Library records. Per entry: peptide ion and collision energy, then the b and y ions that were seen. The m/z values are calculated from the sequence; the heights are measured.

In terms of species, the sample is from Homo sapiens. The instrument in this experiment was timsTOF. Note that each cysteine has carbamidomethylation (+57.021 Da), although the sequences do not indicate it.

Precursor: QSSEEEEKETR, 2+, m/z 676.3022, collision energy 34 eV
405.2092 43 y3
432.1725 100 b4
533.3042 50 y4
561.2151 36 b5
662.3468 38 y5
791.3893 58 y6
920.4319 21 y7
1049.4746 36 y8
1136.5066 58 y9

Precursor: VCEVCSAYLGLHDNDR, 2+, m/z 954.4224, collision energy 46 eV
260.1064 59 b2
389.1489 92 b3
404.1888 41 y3
488.2173 99 b4
519.2158 41 y4
648.2480 26 b5
656.2747 80 y5
769.3588 56 y6
806.3171 36 b7
826.3802 100 y7
939.4643 58 y8
969.3805 59 b8
1102.5276 50 y9
1173.5647 46 y10
1260.5967 29 y11
1389.6290 38 b12
1420.6274 44 y12

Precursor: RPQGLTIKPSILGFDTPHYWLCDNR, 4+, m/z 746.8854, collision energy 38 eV
289.1619 46 y2
382.2197 42 b3
404.1888 20 y3
432.1951 51 y6^2
439.2412 34 b4
552.3253 74 b5
564.2195 100 y4
582.2562 55 y8^2
596.3641 59 b11^2
653.3729 58 b6
677.3035 25 y5
681.3064 36 y10^2
766.4570 45 b7
812.4645 52 b15^2
840.8648 41 y13^2
863.3829 63 y6
894.5519 26 b8
897.4069 43 y14^2
953.9489 24 y15^2
997.4649 35 y16^2
1026.4462 39 y7
1045.9913 52 y17^2
1061.5758 19 b19^2
1260.5579 7 y9
1273.6466 13 y21^2

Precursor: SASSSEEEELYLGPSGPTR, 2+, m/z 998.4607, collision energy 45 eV
373.2194 38 y3
517.2729 37 y5
549.2151 59 b6
614.3256 100 y6
671.3471 75 y7
678.2577 57 b7
784.4312 49 y8
936.3429 18 b9
947.4945 23 y9
1049.4269 54 b10
1060.5786 24 y10
1189.6212 47 y11
1212.4902 91 b11
1325.5743 22 b12

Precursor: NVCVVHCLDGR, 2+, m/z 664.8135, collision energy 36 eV
374.1493 34 b3
460.2514 63 y4
473.2177 54 b4
572.2861 70 b5
620.2820 100 y5
757.3410 61 y6
856.4094 9 y7
955.4778 35 y8
1097.4867 39 b9
1115.5084 22 y9

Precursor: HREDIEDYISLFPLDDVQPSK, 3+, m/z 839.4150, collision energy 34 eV
331.1976 67 y3
459.2562 36 y4
499.7613 100 y9^2
529.7305 58 b8^2
573.2955 62 y10^2
586.2725 78 b9^2
629.7886 88 b10^2
651.3209 30 b5
673.3515 19 y6
673.3535 67 y12^2
686.3306 51 b11^2
759.8648 58 b12^2
788.3785 7 y7
811.4272 10 y14^2
864.9332 22 b14^2
895.3904 30 b7
901.4625 13 y8
998.5153 33 y9
1058.4537 12 b8
1093.5237 35 b18^2
1145.5837 21 y10
1171.5378 15 b9
1258.5698 29 b10
1345.6998 15 y12
1371.6539 19 b11

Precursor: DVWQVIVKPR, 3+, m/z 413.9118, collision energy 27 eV
356.2474 61 y6^2
400.2667 42 y3
401.1819 41 b3
420.2767 50 y7^2
499.3351 100 y4
513.3163 18 y8^2
533.3082 28 b9^2
612.4191 50 y5
711.4875 75 y6
839.5461 43 y7

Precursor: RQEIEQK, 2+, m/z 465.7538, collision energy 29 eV
275.1714 18 y2
285.1670 4 b2
414.2096 56 b3
517.2980 8 y4
527.2936 44 b4
646.3406 10 y5
656.3362 100 b5
774.3992 6 y6
784.3948 5 b6